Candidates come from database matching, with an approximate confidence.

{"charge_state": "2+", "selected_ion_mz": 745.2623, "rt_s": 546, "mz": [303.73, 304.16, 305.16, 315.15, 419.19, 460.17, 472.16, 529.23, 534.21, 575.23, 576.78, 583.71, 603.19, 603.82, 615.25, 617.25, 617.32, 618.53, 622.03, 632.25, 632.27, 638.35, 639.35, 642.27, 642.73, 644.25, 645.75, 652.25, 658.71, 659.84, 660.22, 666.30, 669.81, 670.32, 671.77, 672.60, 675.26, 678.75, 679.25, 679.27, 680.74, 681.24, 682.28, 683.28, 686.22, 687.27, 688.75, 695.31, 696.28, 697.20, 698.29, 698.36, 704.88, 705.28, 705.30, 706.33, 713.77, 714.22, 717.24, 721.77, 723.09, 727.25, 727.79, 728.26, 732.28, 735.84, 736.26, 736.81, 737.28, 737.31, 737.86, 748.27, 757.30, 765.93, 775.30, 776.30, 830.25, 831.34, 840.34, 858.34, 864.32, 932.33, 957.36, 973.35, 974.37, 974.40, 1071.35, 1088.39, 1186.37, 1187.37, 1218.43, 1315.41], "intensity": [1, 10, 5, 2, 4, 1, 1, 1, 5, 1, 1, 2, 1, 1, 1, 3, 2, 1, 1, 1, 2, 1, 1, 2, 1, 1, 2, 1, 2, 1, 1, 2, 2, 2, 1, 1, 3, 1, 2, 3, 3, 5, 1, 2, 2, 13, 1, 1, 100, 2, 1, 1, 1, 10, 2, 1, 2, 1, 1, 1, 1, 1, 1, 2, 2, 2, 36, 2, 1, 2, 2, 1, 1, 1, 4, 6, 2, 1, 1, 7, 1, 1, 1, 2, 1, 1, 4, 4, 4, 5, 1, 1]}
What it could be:
1. ERENMDT(ph)DDER (very high, 99%)
Molecular formula: C52H85N18O29PS; Explained intensity: 59%; Bonds covered: 8 of 10; Protein's organism: Homo sapiens; Measured neutral mass: 1488.510 Da; Stretches of unproven order: R2-N4
Peak assignments:
- y2, 304.16
- y3, 419.19
- b4, 529.23
- y4, 534.21
- y5-H3PO4, 617.25
- b5-H2O, 642.27
- y10++, 680.74
- precursor-H3PO4++, 696.28
- y6-H3PO4, 732.28
- precursor-H2O++, 736.26
- b6-H2O, 757.30
- b6, 775.30
- y6, 830.25
- b7-H3PO4, 858.34
- b8, 1071.35
- b9-H3PO4, 1088.39
- b9, 1186.37
- y9-NH3, 1187.37
- b10, 1315.41

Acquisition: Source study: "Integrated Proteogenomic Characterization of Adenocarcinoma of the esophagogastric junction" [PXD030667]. Source organism: Homo sapiens. Proteolytic enzyme: trypsin. For these measurements the instrument was autoflex.